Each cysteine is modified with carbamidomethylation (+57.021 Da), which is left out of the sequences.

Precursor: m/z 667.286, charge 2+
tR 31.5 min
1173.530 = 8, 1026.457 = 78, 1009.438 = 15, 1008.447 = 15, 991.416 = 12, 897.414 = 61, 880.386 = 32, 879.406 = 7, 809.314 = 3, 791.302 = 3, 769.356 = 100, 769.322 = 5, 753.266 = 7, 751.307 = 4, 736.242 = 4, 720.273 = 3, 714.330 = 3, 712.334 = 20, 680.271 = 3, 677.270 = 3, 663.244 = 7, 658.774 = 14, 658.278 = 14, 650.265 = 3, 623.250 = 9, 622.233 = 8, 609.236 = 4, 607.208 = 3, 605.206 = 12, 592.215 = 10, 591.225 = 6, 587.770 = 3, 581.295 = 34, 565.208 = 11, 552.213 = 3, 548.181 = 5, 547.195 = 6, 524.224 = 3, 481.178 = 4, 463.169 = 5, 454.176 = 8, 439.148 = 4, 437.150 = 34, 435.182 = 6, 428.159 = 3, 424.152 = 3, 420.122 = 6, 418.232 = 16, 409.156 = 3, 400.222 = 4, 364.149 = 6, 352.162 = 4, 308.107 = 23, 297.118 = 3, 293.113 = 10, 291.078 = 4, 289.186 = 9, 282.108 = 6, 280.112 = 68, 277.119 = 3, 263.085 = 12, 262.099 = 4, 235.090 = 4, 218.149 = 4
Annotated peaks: 218.149 [y2] | 277.119 [internal FE] | 280.112 [a2] | 289.186 [y3] | 293.113 [internal YE] | 308.107 [b2] | 364.149 [internal YEA] | 400.222 [y4-18] | 409.156 [a3] | 418.232 [y4] | 424.152 [internal MYE] | 437.150 [b3] | 481.178 [internal GMYE] | 547.195 [b4-18] | 548.181 [b4-17] | 565.208 [b4] | 581.295 [y5] | 605.206 [b5-17] | 622.233 [b5] | 658.278 [p-18^2] | 658.774 [p-17^2] | 712.334 [y6] | 736.242 [b6-17] | 753.266 [b6] | 769.356 [y7] | 879.406 [y8-18] | 880.386 [y8-17] | 897.414 [y8] | 1008.447 [y9-18] | 1009.438 [y9-17] | 1026.457 [y9] | 1173.530 [y10]
Peptide candidates:
- CFEQGMYEAAK (confidence 99%)
Modified residues: only the fixed ones
Molecular formula: C57H84N14O19S2
Calculated mass: 1332.5479 Da
Matched intensity: 80%
Protein: Clathrin heavy chain (XAT740_LOCUS55470, A0A816ET36)
Observed mass: 1332.557 Da

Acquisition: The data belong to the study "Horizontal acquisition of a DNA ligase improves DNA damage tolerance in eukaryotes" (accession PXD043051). The sample is from Adineta vaga. The sample: material: whole animal soluble protein extract. Proteolysis: trypsin. The spectra were recorded on timsTOF Pro.